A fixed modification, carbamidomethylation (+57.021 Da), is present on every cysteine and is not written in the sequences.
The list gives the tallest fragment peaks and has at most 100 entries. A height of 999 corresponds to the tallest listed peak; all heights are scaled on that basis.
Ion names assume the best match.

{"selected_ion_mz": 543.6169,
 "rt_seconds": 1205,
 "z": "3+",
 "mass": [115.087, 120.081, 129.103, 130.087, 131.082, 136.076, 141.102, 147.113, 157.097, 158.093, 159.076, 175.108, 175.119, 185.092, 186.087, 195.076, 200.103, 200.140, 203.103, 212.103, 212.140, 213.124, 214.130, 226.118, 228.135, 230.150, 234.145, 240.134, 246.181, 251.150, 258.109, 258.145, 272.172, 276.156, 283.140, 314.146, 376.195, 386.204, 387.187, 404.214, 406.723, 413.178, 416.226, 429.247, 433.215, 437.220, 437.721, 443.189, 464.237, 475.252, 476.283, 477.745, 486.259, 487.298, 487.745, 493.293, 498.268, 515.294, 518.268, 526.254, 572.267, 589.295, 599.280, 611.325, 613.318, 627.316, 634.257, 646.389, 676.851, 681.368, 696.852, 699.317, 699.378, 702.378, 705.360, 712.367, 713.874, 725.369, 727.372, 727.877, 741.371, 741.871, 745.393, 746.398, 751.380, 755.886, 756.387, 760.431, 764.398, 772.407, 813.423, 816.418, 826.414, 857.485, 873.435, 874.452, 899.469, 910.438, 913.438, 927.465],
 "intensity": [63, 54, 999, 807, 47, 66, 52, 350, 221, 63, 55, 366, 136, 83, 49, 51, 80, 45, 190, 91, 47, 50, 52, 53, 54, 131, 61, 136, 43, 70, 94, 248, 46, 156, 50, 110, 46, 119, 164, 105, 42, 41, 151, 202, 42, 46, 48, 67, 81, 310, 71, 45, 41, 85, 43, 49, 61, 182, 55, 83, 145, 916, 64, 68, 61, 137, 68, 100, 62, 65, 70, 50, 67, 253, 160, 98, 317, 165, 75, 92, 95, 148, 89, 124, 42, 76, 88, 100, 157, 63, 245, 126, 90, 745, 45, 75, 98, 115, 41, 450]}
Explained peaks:
147.113,y1+ +K
276.156,y2+ +E
404.214,y3+ +Q
475.252,y4+ +A
589.295,y5+ +N
702.378,y6+ +I
816.418,y7+ +N
713.874,y13++
764.398,y14++ +T
203.103,b2+ +TT
416.226,b4+ +GR
515.294,b5+ +V
699.378,b7+ +PS
813.423,b8+ +N
927.465,b9+ +N
464.237,b9++
613.318,b12++ +INA
741.871,b14++ +QE
129.103,y1-H2O+
130.087,y1-NH3+
258.145,y2-H2O+
386.204,y3-H2O+
387.187,y3-NH3+
572.267,y5-NH3+
913.438,y8-NH3+
676.851,y12-NH3++
705.360,y13-NH3++
755.886,y14-NH3++
185.092,b2-H2O+
200.103,b4-NH3++
498.268,b5-NH3+
681.368,b7-H2O+
910.438,b9-NH3+
175.108,a2+
487.298,a5+
899.469,a9+
131.082,TG-CO internal
158.093,NA-CO internal
159.076,TG internal
186.087,NA internal
200.140,NI-CO internal
214.130,GR internal
228.135,NI internal
258.109,QE internal
314.146,NAQ internal
413.178,PSNN internal
443.189,NAQE internal
756.387,y14-NH3++ isotope
First choice: TTGRVPSNNINAQEK (0.99)
Calculated mass: 1627.8278 Da; Cleavages seen: 12 of 14; Order taken from the database: G3-R4, P6-S7

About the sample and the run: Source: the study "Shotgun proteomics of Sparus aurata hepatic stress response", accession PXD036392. The sample originates from Sparus aurata. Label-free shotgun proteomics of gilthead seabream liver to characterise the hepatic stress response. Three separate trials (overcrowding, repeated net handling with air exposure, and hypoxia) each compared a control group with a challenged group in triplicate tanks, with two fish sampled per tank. The digestion used trypsin. Acquired on Q Exactive.